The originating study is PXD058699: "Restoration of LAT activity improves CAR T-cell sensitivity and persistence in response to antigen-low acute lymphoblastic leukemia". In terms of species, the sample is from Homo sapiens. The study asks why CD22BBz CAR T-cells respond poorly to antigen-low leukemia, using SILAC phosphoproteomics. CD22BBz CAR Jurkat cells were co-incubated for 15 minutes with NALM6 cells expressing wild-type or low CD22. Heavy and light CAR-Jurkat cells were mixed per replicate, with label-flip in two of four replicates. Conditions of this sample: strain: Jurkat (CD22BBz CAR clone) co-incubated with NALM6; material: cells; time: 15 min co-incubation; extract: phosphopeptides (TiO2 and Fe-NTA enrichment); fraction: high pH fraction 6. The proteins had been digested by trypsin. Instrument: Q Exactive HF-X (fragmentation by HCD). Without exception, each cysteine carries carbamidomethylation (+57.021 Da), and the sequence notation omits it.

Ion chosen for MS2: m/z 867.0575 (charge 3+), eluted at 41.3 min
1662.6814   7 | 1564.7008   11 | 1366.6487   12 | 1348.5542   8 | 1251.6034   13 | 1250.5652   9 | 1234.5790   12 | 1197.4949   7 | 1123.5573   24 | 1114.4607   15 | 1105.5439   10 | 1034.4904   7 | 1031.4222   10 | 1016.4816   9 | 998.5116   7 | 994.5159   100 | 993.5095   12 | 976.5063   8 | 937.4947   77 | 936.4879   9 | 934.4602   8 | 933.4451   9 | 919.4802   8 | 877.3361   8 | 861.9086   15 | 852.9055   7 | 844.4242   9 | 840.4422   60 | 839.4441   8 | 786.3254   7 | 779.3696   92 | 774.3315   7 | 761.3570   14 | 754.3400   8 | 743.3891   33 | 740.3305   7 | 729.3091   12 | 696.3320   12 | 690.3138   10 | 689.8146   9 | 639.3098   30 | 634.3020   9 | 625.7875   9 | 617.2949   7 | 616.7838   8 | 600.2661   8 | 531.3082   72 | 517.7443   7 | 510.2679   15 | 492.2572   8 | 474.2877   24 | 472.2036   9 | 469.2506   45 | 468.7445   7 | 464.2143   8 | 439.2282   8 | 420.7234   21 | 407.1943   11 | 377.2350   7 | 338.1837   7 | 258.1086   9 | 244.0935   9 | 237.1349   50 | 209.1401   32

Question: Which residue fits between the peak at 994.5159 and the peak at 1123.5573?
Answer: Gap of 129.0414 observed, consistent with residue mass 129.0426 for glutamate (E).

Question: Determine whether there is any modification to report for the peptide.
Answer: Yep: phosphorylation on T8 and a SILAC label on K25.

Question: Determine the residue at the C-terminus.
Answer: That is lysine (K).

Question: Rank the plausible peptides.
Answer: HVTTAEGT[+79.9663]PGTTDQEGPPPDGPPEK[+4.0251]
Conf.: 0.99

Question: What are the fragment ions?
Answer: 377.2350 = y3, 474.2877 = y4, 531.3082 = y5, 743.3891 = y7, 840.4422 = y8, 420.7234 = y8++, 937.4947 = y9, 469.2506 = y9++, 994.5159 = y10, 1123.5573 = y11, 1366.6487 = y13, 861.9086 = y17++, 237.1349 = b2, 338.1837 = b3, 439.2282 = b4, 510.2679 = b5, 639.3098 = b6, 696.3320 = b7, 1031.4222 = b10, 1348.5542 = b13, 1662.6814 = b16, 919.4802 = y9-H2O, 976.5063 = y10-H2O, 1105.5439 = y11-H2O, 852.9055 = y17-H2O++, 492.2572 = b5-H2O, 779.3696 = b8-H3PO4, 933.4451 = b10-H3PO4, 1034.4904 = b11-H3PO4, 1114.4607 = b11-H2O, 517.7443 = b11-H3PO4++, 1250.5652 = b13-H3PO4, 625.7875 = b13-H3PO4++, 689.8146 = b14-H3PO4++, 754.3400 = b15-H3PO4++, 1564.7008 = b16-H3PO4, 209.1401 = a2, 244.0935 = DQ internal, 258.1086 = QE internal, 407.1943 = PPPD internal, 464.2143 = PPPDG internal, 472.2036 = PGTTD internal, 600.2661 = PGTTDQ internal, 690.3138 = b14-H3PO4++ isotope

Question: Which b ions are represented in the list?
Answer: b2, b3, b4, b5, b6, b7, b10, b13 and b16.

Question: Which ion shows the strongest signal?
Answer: Assignment for m/z 994.5159: y10, i.e. the last 10 residues (GPPPDGPPEK), charge 1+.